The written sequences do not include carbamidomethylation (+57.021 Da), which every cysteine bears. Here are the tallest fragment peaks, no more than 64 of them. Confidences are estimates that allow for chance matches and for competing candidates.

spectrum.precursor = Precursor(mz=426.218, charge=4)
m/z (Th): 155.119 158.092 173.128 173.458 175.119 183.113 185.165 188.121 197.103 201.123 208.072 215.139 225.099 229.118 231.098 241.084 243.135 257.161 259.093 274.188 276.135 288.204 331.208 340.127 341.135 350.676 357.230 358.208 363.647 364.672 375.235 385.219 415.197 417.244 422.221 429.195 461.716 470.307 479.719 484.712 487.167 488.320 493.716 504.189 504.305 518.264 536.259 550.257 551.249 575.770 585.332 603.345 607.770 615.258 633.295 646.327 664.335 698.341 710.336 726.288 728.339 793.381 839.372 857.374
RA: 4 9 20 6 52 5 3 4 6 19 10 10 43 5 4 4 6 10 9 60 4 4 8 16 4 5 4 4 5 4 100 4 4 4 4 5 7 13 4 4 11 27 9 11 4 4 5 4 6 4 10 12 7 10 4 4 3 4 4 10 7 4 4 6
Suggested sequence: SHDM(ox)KIEELDLTVR
P(correct): 99%
Formula: C71H120N20O26S | Monoisotopic mass: 1700.8403 Da | Share of listed intensity explained: 80% | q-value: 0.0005 | Source protein: DNA-directed RNA polymerase subunit alpha (rpoA, Q8RE44) | Observed mass: 1700.843 Da | Stretches of unproven order: S1-H2
Annotation:
y3: 375.235
y2: 274.188
y1: 175.119
b2: 225.099
y4: 488.320
internal TV-CO: 173.128
internal TV: 201.123
b3: 340.127
y4-H2O: 470.307
y5: 603.345
b4: 487.167
y5-H2O: 585.332
y2-NH3: 257.161
internal LT: 215.139
b5: 615.258
b8++: 493.716
y1-NH3: 158.092
internal EE: 259.093
b6: 728.339
b10++: 607.770
internal IE: 243.135
a2: 197.103
b7: 857.374
b7++: 429.195
internal LD: 229.118
internal TV-H2O: 183.113
b9++: 550.257
b6++: 364.672
b8-H2O++: 484.712
y3++: 188.121
y3-NH3: 358.208
b7-CH4SO: 793.381
internal M(ox)KIE: 518.264
internal EE-CO: 231.098
internal EE-H2O: 241.084
b6-H2O: 710.336
b7-H2O: 839.372

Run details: Taxon: Fusobacterium nucleatum subsp. nucleatum ATCC 23726. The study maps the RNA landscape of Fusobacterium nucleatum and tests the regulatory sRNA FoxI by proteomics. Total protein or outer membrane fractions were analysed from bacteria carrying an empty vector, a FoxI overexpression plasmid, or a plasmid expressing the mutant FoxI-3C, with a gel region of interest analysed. Sample conditions: strain: ATCC 23726. Digest: trypsin. Run on Orbitrap Fusion, fragmented with HCD.